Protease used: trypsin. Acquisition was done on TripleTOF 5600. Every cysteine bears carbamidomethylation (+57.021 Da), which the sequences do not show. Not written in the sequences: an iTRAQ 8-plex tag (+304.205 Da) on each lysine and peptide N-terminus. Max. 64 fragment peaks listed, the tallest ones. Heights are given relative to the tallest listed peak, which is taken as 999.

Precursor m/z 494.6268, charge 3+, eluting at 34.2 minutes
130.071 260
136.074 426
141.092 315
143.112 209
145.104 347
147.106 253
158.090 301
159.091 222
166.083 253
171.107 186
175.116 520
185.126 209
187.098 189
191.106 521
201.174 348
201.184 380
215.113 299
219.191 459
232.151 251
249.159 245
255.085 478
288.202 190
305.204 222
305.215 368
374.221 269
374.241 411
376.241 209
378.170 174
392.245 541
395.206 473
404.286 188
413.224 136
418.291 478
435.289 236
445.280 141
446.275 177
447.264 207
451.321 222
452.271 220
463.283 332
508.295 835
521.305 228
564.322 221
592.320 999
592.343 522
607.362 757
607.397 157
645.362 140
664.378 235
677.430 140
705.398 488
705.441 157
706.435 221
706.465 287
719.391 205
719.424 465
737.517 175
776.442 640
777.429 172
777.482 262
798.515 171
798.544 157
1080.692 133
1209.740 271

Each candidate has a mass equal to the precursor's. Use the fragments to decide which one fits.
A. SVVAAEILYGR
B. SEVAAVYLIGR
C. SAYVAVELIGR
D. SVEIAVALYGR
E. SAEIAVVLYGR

Choice E (SAEIAVVLYGR).

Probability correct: 0.99
Peak identities:
y1	175.116
y3	395.206
y4	508.295
y5	607.362
y6	706.435
b1	392.245
b2	463.283
b3	592.320
b4	705.398
b5	776.442
y1-NH3	158.090
y2-NH3	215.113
y3-NH3	378.170
a2	435.289
a3	564.322
imm Y	136.074
cleaved tag	305.215